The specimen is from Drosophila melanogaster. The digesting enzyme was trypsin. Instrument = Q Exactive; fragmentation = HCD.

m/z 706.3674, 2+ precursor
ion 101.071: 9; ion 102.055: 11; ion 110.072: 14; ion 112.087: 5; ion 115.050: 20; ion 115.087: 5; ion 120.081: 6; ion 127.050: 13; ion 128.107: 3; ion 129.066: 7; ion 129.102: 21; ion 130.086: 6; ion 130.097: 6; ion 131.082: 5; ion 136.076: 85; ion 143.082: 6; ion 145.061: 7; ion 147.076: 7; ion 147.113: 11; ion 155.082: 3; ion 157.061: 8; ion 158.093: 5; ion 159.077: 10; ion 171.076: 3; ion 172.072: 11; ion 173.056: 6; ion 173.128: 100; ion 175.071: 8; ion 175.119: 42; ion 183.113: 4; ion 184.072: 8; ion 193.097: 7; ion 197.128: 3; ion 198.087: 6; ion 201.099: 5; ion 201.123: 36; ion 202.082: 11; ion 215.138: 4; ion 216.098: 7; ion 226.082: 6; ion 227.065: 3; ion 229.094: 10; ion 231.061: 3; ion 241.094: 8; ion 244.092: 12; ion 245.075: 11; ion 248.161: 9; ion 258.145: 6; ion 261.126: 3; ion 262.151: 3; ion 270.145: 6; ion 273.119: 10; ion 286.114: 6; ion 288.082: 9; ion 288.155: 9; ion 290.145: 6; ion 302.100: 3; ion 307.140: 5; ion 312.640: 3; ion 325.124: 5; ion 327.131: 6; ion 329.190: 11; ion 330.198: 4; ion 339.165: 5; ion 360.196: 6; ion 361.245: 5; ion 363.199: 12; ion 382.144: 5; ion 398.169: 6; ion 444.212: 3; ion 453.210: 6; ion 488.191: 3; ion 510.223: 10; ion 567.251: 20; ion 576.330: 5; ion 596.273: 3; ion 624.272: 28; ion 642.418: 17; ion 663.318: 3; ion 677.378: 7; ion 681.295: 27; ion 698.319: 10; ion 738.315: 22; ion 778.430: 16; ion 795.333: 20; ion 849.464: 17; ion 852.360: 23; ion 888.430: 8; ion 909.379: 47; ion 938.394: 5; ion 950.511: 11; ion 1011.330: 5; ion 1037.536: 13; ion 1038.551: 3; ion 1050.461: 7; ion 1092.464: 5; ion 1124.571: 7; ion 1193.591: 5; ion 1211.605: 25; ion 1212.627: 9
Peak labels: y1 +K 147.113, y2 +T 248.161, y3 +I 361.245, y5 +NT 576.330, y6 +T 677.378, y7 +T 778.430, y8 +A 849.464, y9 +T 950.511, y10 +S 1037.536, y11 +S 1124.571, y12 +S 1211.605, b2 +SI 201.123, b3 +S 288.155, y1-H2O 129.102, y1-NH3 130.086, y12-H2O 1193.591, b2-H2O 183.113, b3-H2O 270.145, b5-H2O 444.212, a2 173.128
Likeliest peptide: SISSSTATTNTITK, probability 0.99
PTMs: none
Formula: C57H102N16O25
Calculated mass: 1410.7202 Da
Protein: Transcription factor (stwl, Q24156)
Residues: 513-526
Observed mass: 1410.720 Da
Termini: one end was not made by the enzyme